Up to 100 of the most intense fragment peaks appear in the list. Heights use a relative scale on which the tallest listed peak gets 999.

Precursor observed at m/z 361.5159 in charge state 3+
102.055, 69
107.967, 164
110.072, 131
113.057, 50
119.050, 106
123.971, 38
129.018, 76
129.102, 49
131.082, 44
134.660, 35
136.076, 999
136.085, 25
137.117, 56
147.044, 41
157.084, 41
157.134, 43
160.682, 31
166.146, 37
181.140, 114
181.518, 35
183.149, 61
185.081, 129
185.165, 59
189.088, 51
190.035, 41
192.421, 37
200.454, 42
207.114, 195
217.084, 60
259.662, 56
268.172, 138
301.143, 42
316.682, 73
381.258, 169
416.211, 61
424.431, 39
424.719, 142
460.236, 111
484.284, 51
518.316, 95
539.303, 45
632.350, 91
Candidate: YASENHLSR(+6.02)
Conf.: 99%
Calculated mass: 1081.5248 Da
Precursor mass error: +1.0 ppm
Intensity explained: 64%
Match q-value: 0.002
Protein match: Transmembrane 4 L6 family member 1 (TM4SF1, P30408)
Location: 37-45
Species: Homo sapiens
Order taken from the database: S3-E4
Peak annotations:
102.055  imm E
110.072  imm H
136.076  imm Y
181.140  y(1)
189.088  int SE-CO
207.114  a(2)
217.084  int SE
259.662  y(4) 2+
268.172  y(2)
316.682  y(5) 2+
381.258  y(3)
416.211  y(7)-NH3 2+
424.719  y(7) 2+
460.236  y(8) 2+
518.316  y(4)
632.350  y(5)

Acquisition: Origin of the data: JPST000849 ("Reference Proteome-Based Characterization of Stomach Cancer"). Organism(s): Homo sapiens. Recorded for this sample: strain: MKN-74; material: cells; health: stomach cancer; fraction: fraction 7. Proteins were digested with trypsin. The fragmentation method was HCD, and the measurements were made on Q Exactive.